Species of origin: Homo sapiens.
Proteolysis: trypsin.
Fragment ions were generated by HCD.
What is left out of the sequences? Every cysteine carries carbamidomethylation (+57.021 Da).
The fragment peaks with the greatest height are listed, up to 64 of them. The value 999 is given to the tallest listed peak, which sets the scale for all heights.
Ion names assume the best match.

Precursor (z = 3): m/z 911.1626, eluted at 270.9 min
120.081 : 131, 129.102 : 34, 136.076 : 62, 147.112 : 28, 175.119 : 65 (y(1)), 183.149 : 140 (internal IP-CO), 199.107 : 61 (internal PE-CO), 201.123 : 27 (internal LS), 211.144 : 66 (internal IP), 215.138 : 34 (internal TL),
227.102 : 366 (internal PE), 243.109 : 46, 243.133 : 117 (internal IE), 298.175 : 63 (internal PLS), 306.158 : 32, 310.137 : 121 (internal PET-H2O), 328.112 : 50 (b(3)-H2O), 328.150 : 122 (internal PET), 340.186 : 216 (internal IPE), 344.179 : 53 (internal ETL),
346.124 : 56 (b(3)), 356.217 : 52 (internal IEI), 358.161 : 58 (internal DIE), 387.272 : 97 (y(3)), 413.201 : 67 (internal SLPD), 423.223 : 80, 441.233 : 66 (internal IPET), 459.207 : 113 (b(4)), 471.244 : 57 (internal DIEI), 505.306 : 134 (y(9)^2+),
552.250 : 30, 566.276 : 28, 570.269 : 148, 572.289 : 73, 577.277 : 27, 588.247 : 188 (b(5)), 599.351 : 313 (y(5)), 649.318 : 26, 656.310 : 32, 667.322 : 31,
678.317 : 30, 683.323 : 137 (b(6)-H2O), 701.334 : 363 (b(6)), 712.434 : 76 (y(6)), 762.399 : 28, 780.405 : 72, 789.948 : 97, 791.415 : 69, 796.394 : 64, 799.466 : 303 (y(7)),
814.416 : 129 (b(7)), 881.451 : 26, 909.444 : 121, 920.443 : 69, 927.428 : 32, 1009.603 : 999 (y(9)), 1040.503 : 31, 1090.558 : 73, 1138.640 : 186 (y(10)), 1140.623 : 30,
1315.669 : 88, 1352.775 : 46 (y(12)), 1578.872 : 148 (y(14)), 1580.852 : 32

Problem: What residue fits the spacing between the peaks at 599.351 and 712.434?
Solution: The gap comes to 113.083. The residue that fits is leucine or isoleucine (L/I), residue mass 113.084.

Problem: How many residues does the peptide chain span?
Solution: It has 24 residues.

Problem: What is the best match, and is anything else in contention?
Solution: ETDIEIIPEIPETLEPLSLPDVLR
Match confidence: 0.99

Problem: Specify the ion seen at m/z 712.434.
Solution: At m/z 712.434: y(6), corresponding to the last 6 residues (LPDVLR), charge 1+.

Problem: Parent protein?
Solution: Dynein regulatory complex protein 9 (IQCG, Q9H095), residues 40 to 63.